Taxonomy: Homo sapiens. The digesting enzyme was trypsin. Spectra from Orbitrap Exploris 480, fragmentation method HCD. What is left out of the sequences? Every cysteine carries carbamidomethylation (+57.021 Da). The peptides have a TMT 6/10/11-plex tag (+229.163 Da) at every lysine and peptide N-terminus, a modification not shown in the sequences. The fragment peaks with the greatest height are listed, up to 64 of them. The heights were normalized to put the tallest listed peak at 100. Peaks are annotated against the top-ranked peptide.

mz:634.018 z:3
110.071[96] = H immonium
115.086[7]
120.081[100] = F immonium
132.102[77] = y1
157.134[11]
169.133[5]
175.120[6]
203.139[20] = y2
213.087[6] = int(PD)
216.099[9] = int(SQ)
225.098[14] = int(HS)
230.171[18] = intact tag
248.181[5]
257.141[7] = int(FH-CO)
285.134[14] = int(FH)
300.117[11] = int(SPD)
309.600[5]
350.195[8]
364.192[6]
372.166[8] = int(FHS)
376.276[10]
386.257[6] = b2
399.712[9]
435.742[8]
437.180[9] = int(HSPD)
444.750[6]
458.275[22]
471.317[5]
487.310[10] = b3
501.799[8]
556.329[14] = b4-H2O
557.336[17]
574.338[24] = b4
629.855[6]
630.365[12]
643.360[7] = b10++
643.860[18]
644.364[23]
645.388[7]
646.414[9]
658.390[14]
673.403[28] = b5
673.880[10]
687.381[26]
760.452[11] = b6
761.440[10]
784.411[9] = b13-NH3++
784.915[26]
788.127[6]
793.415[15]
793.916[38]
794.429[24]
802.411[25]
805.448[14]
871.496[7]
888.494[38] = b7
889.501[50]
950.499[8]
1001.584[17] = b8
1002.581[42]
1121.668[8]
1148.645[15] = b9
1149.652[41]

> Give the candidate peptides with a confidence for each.
#1 GVTSVSQIFHSPDLAI (prob. 99%)

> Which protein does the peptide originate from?
Plasma protease C1 inhibitor (SERPING1, P05155), residues 217 to 232.

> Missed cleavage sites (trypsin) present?
Missed sites: 0.